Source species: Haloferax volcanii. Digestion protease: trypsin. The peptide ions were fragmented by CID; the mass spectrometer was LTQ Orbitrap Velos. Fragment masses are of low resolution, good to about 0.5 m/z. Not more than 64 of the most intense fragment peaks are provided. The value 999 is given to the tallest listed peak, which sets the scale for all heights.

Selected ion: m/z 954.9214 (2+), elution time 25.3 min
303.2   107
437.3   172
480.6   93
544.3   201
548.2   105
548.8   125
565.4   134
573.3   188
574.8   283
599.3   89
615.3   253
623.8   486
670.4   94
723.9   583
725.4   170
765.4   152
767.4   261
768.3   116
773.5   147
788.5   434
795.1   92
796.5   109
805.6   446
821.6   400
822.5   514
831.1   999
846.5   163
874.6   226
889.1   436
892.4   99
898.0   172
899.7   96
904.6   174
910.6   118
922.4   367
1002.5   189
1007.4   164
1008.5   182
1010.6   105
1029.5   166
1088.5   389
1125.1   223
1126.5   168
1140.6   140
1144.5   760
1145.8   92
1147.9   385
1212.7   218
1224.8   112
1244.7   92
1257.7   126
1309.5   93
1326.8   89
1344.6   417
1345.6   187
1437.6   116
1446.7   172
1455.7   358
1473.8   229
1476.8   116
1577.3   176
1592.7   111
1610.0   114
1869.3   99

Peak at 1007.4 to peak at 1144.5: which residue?
A gap of 137.1 fits histidine (H), residue mass 137.1.

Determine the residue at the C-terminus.
The residue is aspartate (D).

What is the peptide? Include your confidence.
{"SLVHQAEHADRSDVDDD": "99%"}

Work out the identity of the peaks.
  821.6 y7+
  1007.4 y9+
  1144.5 y10+
  1344.6 y12+
  805.6 y14++
  437.3 b4+
  565.4 b5+
  765.4 b7+
  1088.5 b10+
  1244.7 b11+
  1446.7 b13+
  723.9 b13++
  773.5 b14++
  831.1 b15++
  1126.5 y10-H2O+
  1592.7 y14-NH3+
  796.5 y14-H2O++
  548.2 b5-NH3+
  1345.6 y12+ isotope

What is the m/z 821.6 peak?
For m/z 821.6, the assignment is y7+: the last 7 residues (RSDVDDD), charge 1+.

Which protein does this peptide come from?
NAD(P)H-dependent oxidoreductase subunit E (JK351_03005, A0A8T5CJ66), residues 291 to 307 (shared; other genes: 2).